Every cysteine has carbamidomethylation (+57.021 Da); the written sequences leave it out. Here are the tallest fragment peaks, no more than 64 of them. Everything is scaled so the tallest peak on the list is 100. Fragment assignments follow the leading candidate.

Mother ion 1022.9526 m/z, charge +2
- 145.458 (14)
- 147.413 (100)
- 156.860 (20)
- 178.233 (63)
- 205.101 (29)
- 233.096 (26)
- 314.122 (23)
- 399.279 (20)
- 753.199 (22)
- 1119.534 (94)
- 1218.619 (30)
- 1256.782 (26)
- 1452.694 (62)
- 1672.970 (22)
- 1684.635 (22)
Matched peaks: 1119.53 y9+, 1218.62 y10+, 1452.69 y12+, 233.10 b2+, 205.10 a2+
Top candidate: TMACESFVYEDEHSLVK
Reliability: probable, 90%
Mods: only the fixed ones
Precursor error: -0.6 ppm
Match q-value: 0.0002
Species: Trichoplusia ni
Neutral mass: 2043.891 Da

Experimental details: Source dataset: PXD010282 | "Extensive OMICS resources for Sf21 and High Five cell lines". The study covers Spodoptera frugiperda and Trichoplusia ni. Conditions of this sample: strain: High Five; material: cells; extract: tryptic peptides, high pH reversed-phase prefractionated; method: MaxQuant Andromeda peak list, HCD FTMS. Protease: trypsin. These are deconvoluted peaks, so an ion of higher charge, the precursor included, can appear at its 1+ m/z.